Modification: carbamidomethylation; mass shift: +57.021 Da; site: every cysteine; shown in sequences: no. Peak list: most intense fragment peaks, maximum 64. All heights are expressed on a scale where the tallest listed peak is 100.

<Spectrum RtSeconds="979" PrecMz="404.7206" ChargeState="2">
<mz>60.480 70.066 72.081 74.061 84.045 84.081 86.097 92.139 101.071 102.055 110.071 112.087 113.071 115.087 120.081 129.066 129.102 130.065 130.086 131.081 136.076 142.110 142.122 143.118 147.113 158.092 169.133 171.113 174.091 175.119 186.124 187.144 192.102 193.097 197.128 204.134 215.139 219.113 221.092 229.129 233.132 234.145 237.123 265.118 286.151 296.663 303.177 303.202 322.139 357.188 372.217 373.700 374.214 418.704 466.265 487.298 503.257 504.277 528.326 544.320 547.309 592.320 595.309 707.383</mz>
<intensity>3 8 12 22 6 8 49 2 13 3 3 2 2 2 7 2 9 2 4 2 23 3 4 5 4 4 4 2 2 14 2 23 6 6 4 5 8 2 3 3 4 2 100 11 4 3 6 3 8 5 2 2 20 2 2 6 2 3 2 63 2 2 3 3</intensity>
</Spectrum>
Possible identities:
#1 TYGIAGAR	0.99
Precursor mass error: +3.4 ppm
Intensity explained: 68%
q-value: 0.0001
Source protein: Aminotransferase (dapL2, L7VT25)
Residues: 238-245
Taxon: Thermoclostridium stercorarium
Neutral mass: 807.427 Da
Order not shown by the fragments: G6-A7
Annotated peaks: 74.061 (a1) | 86.097 (imm(L/I)) | 101.071 (int(AG-CO)) | 112.087 (imm(R-NH3)) | 129.066 (int(AG)) | 136.076 (imm(Y)) | 143.118 (int(GI-CO)) | 158.092 (y1-NH3) | 171.113 (int(GI)) | 175.119 (y1) | 193.097 (int(YG-CO)) | 221.092 (int(YG)) | 229.129 (y2-NH3) | 237.123 (a2) | 265.118 (b2) | 286.151 (y3-NH3) | 303.177 (y3) | 322.139 (b3) | 357.188 (y4-NH3) | 374.214 (y4) | 487.298 (y5) | 544.320 (y6) | 707.383 (y7)

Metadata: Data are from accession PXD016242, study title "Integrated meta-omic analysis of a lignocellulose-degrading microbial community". Sample conditions: organism: SEM1b microbial consortium (Ruminiclostridium thermocellum, Coprothermobacter proteolyticus, Methanothermobacter thermautotrophicus and others); material: cells from culture; medium: spruce cellulose medium; time: 23 h. Digested with trypsin. Acquisition: HCD on Q Exactive.